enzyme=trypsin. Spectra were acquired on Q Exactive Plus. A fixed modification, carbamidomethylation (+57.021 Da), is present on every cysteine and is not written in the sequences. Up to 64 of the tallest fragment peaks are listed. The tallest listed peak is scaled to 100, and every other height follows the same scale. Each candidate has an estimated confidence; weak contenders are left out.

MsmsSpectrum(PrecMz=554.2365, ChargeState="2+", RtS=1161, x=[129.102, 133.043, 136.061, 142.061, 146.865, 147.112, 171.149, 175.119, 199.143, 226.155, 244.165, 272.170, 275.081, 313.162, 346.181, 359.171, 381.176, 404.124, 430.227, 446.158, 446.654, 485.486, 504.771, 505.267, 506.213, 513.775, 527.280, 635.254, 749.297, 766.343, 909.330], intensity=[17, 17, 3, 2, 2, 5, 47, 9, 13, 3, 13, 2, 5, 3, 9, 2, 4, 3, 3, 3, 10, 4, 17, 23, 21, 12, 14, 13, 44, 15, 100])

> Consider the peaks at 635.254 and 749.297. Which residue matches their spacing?
Between the peaks lies a gap of 114.043, matching asparagine (N), for which the residue mass is 114.043.

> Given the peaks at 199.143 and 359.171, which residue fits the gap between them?
A gap of 160.028 fits cysteine (C) with carbamidomethylation, residue mass 160.031.

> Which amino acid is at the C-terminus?
Arginine (R).

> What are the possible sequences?
- VVCNECGNR	firm

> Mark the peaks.
175.12  y1
346.18  y3
506.21  y4
635.25  y5
749.30  y6
909.33  y7
199.14  b2
359.17  b3
446.16  y7-H2O++
446.65  y7-NH3++
171.15  a2
275.08  internal-CN
404.12  internal-CNE
133.04  imm C(cam)

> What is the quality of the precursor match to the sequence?
m/z calculated: 554.2371. Resulting error: -1.1 ppm.

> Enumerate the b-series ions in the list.
b2 and b3.

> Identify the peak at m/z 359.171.
m/z 359.171, ion b3, the first 3 residues (VVC), charge 1+.